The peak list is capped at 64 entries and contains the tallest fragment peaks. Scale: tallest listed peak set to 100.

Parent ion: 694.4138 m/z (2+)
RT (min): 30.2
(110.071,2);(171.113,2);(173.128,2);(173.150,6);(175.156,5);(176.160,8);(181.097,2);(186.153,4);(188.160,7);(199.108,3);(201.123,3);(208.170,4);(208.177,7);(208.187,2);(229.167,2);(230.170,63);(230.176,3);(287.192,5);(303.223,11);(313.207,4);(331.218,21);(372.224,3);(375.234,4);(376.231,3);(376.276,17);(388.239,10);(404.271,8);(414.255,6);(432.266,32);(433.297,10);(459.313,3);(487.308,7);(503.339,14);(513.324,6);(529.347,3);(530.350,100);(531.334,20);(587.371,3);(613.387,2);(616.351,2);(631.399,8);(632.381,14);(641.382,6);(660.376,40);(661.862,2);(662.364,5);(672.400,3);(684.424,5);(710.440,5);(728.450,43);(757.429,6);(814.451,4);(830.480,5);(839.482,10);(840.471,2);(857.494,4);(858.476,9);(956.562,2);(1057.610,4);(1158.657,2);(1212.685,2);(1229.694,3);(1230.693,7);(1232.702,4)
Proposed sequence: (tmt)-TTVEPTPGK(tmt)
Conf.: 0.99
Next best: none found
Modifications: a TMT 6/10/11-plex tag on the N-terminus and a TMT 6/10/11-plex tag on K9
Calculated monoisotopic mass: 1386.8124 Da
Matched intensity: 77%
Cleavages seen: 8 of 8
Protein match: Echinoderm microtubule-associated protein-like 4 (EML4, Q9HC35)
Residues: 485-493
Ion assignments: internal PT-CO = 171.11, internal TV-CO = 173.13, internal PT-H2O = 181.10, internal PT = 199.11, internal TV = 201.12, whole tag = 230.17, a1 = 303.22, b1 = 331.22, y1 = 376.28, a2 = 404.27, b2-H2O = 414.26, b2 = 432.27, y2 = 433.30, a3 = 503.34, b3-H2O = 513.32, y3 = 530.35, b3 = 531.33, y4-H2O = 613.39, y4 = 631.40, a4 = 632.38, b4 = 660.38, y5-H2O = 710.44, y5 = 728.45, b5 = 757.43, a6 = 830.48, y6-H2O = 839.48, b6-H2O = 840.47, y6 = 857.49, b6 = 858.48, y7 = 956.56, y8 = 1057.61

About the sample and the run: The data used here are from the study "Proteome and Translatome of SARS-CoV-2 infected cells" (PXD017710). The sample material stems from Homo sapiens. Conditions of this sample: run type: fraction series; material: cells; fraction: 4. The protein sample was treated with trypsin for digestion. Which instrument and fragmentation? Q Exactive HF and HCD.